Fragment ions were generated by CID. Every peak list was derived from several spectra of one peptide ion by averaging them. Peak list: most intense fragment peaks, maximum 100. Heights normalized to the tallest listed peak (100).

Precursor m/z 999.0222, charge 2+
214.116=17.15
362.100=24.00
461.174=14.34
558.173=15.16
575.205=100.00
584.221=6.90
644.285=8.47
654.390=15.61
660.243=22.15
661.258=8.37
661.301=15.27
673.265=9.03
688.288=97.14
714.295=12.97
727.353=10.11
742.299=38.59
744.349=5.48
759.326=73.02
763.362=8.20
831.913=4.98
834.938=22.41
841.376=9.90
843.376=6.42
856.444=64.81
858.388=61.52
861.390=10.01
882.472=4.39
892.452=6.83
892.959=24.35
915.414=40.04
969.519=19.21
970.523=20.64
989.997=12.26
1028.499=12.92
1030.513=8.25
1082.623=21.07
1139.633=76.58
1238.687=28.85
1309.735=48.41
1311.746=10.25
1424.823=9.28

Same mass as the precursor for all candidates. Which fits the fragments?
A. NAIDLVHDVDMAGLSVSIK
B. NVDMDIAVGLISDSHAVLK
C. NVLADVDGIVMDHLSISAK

The answer is B, NVDMDIAVGLISDSHAVLK. For the b and y ions, the match counts are 0 for A, 16 for B and 3 for C.

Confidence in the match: high
Peak labels: b2 214.12, internal DMD 362.10, b5-NH3 558.17, b5 575.21, y6 654.39, b6 688.29, b7-NH3 742.30, b7 759.33, y16++ 834.94, b8-NH3 841.38, y8 856.44, b8 858.39, y17++ 892.45, b9 915.41, y9 969.52, y9 isotope 970.52, p-H2O++ 990.00, b10 1028.50, y10 1082.62, y11 1139.63, y12 1238.69, y13 1309.74